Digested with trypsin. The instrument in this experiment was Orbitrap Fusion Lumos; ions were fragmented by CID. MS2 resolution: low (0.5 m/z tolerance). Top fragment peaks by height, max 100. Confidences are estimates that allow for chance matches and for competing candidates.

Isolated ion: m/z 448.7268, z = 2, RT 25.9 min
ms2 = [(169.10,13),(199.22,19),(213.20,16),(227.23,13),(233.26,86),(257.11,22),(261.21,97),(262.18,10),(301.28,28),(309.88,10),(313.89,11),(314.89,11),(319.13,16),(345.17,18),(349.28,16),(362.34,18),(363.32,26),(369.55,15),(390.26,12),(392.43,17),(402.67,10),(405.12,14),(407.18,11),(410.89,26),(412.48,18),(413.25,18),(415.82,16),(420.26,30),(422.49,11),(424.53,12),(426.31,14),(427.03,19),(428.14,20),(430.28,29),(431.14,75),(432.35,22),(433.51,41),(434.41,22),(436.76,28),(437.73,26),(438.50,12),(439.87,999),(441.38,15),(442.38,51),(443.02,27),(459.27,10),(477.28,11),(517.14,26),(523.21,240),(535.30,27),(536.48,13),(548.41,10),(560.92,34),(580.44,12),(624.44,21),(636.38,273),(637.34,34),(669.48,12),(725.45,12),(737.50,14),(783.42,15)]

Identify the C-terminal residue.
Arginine, written R.

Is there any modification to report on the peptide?
No, none.

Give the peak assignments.
420.26 → y4+
535.30 → y5+ +D
636.38 → y6+ +T
261.21 → b2+ +LF
517.14 → y5-H2O+
233.26 → a2+
439.87 → prec-H2O++
536.48 → y5+ isotope
637.34 → y6+ isotope

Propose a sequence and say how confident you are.
1) LFTDASSR (highly likely, 85%)
2) IFTDASSR (less likely, 15%)
Leucine and isoleucine cannot be told apart here.